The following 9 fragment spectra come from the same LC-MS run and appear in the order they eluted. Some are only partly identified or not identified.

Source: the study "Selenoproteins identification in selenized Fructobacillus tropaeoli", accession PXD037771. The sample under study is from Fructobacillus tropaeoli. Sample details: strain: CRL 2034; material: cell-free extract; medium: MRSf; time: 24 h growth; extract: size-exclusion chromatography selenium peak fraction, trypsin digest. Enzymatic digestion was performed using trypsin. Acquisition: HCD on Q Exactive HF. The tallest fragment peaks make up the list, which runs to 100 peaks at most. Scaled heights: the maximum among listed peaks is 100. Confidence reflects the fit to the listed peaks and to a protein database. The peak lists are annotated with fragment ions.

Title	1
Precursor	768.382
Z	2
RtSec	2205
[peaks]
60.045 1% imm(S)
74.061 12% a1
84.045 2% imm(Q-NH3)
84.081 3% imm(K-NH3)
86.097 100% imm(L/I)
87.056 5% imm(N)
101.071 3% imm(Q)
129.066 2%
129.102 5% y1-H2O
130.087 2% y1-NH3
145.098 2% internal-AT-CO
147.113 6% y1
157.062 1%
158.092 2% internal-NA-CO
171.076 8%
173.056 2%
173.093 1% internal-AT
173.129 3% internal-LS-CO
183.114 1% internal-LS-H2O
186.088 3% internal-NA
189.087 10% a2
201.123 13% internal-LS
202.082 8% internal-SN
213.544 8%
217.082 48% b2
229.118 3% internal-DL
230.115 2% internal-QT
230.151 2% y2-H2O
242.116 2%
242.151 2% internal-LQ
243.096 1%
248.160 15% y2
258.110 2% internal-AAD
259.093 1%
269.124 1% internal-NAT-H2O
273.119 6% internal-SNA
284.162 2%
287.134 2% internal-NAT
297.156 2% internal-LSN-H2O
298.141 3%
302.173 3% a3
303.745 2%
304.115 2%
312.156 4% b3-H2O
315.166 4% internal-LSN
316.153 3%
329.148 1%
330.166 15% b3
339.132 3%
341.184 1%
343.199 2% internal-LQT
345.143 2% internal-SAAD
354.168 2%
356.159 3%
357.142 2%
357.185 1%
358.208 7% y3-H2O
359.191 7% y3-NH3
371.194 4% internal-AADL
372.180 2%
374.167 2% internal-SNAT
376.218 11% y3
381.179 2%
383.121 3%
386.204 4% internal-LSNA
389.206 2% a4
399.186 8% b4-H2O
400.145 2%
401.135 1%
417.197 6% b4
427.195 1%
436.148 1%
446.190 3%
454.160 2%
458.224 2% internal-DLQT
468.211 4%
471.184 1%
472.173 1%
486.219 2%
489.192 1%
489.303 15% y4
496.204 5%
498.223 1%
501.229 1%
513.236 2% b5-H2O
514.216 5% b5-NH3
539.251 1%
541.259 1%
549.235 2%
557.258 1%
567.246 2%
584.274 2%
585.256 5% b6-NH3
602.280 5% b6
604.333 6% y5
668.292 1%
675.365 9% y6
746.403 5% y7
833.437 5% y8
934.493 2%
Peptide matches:
- TDLSNATSAADLQTK, high, 99%
Chemical formula: C62H106N18O27; Share of listed intensity explained: 81%; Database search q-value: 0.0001; Protein match: Exopolysaccharide export protein/domain GumC/Wzc1 (GumC) (R53137_KAKDMLNK_00104, A0ABN9YNG7); Protein positions: 716-730

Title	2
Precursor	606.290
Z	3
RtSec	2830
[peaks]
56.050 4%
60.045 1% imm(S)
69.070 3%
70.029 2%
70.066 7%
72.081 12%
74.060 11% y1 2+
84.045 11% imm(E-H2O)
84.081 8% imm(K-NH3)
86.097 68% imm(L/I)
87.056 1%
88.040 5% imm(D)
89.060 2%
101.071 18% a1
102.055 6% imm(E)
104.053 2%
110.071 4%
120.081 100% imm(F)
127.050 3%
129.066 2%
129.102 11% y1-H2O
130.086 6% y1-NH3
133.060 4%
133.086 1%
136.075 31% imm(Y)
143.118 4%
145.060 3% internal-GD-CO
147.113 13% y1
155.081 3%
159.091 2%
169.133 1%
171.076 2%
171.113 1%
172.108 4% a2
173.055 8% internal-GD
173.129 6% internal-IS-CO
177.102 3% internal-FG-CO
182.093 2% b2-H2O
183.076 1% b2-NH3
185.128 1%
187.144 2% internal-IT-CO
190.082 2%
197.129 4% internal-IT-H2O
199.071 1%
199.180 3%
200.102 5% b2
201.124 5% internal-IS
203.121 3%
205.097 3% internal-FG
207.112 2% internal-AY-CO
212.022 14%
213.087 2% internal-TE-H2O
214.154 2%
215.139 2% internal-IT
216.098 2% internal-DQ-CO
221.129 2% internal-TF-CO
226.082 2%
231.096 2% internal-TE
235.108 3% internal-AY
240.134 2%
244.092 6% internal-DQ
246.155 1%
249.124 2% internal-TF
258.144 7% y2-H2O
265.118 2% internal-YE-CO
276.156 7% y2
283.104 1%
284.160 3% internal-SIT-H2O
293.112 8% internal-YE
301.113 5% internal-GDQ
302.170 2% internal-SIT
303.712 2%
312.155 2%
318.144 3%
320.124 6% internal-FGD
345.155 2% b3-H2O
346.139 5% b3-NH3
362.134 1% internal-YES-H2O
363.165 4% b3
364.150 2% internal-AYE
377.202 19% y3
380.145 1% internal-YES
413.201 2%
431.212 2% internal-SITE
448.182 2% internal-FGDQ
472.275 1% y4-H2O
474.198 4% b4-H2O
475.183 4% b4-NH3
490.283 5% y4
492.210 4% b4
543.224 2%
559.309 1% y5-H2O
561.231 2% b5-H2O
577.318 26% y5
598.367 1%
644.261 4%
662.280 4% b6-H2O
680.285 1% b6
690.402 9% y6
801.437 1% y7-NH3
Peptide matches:
- QAYESTFGDQISITEK, high, 99%
Chemical formula: C79H121N19O30; Share of listed intensity explained: 82%; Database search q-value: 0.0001

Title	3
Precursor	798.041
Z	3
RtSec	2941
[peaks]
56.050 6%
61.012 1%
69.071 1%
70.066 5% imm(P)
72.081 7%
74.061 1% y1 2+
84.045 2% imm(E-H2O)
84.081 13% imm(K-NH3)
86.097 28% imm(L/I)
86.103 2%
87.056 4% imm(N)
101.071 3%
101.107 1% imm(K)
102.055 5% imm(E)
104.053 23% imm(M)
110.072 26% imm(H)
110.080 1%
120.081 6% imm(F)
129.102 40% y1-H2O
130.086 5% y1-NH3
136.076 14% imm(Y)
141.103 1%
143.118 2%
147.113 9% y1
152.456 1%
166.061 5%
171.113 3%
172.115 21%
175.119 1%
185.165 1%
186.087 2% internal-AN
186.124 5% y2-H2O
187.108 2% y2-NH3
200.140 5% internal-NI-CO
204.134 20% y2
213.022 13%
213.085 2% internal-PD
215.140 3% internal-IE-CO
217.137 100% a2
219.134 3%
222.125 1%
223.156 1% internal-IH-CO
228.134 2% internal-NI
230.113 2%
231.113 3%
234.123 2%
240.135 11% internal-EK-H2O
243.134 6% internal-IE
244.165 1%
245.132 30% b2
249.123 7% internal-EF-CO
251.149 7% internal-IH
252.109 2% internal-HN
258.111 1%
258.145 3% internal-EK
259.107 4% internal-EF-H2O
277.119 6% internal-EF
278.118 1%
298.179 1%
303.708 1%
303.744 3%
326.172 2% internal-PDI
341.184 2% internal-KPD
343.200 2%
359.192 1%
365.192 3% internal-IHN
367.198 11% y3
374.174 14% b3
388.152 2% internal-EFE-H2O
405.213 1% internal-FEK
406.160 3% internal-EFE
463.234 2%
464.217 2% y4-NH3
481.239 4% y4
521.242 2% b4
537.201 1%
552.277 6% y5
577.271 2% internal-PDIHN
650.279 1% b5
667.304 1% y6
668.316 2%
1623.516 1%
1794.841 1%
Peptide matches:
- MIEFEKPDIHNIEEDANYGK, high, 99%
Chemical formula: C105H158N26O36S; Share of listed intensity explained: 82%; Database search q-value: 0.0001; Protein match: DNA-directed RNA polymerase subunit alpha (rpoA, A0A3F3H3N8); Protein positions: 1-20

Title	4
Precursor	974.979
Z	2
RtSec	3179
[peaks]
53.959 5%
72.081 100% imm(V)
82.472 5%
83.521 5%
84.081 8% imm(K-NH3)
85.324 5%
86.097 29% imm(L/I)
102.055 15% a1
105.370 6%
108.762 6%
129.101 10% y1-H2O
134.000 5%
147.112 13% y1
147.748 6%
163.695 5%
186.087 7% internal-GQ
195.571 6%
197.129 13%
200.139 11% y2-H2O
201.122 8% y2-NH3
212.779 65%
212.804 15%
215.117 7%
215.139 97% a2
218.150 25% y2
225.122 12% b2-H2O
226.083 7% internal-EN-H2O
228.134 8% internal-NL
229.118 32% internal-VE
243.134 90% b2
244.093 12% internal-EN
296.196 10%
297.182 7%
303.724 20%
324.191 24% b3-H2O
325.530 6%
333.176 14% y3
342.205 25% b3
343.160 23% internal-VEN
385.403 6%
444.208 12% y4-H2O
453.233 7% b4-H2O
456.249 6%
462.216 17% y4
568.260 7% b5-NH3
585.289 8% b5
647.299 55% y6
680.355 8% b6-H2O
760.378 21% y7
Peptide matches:
- EIVENLNDYVIGQEDAK, high, 99%
Chemical formula: C84H133N21O32; Share of listed intensity explained: 77%; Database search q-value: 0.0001; Protein match: ATP-dependent Clp protease ATP-binding subunit ClpX (clpX, A0A3F3GX74); Protein positions: 78-94

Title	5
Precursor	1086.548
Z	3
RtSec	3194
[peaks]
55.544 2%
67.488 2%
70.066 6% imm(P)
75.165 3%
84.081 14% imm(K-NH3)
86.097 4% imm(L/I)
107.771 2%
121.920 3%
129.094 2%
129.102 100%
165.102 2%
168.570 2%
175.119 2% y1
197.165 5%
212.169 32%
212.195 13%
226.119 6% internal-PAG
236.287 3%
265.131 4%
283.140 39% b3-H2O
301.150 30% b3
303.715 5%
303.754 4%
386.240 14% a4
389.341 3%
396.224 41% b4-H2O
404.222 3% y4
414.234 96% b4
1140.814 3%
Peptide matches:
- GDKIPAGEYDVVIEAVGRPETQESAIEASAR, low, 60%

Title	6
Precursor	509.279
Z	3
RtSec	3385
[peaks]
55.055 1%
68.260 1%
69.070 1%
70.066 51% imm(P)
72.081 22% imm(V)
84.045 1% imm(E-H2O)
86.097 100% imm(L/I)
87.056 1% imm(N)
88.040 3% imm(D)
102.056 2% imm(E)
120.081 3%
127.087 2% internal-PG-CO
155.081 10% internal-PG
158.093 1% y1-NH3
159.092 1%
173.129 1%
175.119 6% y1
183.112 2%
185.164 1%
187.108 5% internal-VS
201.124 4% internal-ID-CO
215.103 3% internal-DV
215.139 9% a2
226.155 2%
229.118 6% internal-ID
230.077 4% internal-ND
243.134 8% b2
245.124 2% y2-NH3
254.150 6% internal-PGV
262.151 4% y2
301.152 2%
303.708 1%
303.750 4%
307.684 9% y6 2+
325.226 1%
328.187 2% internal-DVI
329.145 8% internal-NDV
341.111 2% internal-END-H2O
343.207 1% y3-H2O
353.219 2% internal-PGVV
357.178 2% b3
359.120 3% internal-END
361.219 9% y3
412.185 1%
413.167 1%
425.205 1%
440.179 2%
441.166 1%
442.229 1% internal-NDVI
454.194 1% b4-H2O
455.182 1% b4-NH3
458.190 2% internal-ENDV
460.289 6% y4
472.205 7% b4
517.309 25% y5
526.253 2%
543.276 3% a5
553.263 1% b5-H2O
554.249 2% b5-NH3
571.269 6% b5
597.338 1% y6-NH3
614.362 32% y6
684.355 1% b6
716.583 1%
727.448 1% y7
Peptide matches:
- LENDVIDLPGVVSR, high, 99%
Chemical formula: C66H112N18O23; Share of listed intensity explained: 92%; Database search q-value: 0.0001

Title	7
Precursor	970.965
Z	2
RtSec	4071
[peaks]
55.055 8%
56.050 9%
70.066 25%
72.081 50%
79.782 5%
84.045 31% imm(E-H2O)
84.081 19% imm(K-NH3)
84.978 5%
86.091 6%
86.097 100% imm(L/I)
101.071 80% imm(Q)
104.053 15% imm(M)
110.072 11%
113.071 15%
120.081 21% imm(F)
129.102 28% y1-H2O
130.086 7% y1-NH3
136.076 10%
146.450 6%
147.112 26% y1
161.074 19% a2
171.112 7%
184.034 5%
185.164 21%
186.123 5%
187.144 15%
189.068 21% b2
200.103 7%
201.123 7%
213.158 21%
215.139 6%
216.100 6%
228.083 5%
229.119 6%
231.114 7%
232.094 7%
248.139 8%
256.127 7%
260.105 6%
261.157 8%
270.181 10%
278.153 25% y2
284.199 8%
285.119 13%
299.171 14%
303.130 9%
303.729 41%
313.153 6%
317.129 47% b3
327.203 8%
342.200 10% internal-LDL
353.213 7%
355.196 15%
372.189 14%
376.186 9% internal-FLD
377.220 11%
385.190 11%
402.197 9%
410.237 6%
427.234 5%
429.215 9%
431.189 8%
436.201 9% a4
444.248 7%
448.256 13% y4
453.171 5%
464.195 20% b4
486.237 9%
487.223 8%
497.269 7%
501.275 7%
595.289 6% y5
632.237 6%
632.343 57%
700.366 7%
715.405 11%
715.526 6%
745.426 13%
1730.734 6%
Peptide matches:
- GMQFLDLIQEGNM[+15.9949]GLMK, fairly high, 90%
Chemical formula: C83H137N21O26S3; Share of listed intensity explained: 43%; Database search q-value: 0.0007; Protein match: RNA polymerase sigma factor SigA (sigA, A0A3F3GWJ7); Protein positions: 213-229

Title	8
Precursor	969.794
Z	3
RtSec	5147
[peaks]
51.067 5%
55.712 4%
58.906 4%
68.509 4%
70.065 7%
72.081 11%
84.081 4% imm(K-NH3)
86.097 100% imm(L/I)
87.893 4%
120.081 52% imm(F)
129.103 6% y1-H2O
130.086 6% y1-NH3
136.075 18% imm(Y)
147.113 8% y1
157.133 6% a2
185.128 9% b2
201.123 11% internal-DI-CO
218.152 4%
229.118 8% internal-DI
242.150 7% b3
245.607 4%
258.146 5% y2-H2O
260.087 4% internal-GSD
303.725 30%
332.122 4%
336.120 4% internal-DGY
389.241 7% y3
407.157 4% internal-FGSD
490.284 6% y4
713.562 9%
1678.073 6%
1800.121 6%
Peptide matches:
- ALGFGSDSDIIDIFSDGYDALNMTLEK, low, 60%

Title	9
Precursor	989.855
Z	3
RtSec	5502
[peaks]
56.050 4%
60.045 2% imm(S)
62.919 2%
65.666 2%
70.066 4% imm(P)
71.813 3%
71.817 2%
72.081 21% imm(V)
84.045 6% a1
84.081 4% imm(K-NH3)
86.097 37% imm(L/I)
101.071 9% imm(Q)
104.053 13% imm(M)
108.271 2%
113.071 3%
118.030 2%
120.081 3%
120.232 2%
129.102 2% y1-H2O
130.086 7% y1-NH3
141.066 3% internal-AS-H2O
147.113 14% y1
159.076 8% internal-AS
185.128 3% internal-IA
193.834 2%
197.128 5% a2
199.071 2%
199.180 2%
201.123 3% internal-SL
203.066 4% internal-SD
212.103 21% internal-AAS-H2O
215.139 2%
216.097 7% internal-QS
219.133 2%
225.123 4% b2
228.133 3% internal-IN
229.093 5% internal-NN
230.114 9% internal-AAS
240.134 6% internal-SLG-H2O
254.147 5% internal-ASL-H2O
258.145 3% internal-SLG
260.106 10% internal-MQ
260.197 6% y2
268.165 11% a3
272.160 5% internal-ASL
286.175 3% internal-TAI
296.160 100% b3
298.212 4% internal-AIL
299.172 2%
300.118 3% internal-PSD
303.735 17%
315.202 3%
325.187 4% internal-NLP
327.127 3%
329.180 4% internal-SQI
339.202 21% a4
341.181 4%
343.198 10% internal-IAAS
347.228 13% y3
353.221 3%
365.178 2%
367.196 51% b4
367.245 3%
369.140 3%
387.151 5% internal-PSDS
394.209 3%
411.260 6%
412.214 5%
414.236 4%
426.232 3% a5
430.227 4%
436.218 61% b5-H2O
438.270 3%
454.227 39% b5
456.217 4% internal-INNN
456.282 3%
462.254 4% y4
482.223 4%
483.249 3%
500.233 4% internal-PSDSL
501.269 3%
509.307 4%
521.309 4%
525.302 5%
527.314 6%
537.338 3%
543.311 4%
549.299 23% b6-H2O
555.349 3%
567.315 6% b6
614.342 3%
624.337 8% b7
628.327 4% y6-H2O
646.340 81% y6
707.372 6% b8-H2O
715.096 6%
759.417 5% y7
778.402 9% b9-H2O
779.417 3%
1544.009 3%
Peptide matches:
- [-17.0265]-QIAASLGTAILASVMQSQINNNLPSDSLK, fairly high, 90%
Chemical formula: C127H215N35O44S; Share of listed intensity explained: 82%; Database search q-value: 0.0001; Protein match: MFS family (AraJ) (FTRO_0070430, A0A3F3HCB3); Protein positions: 419-447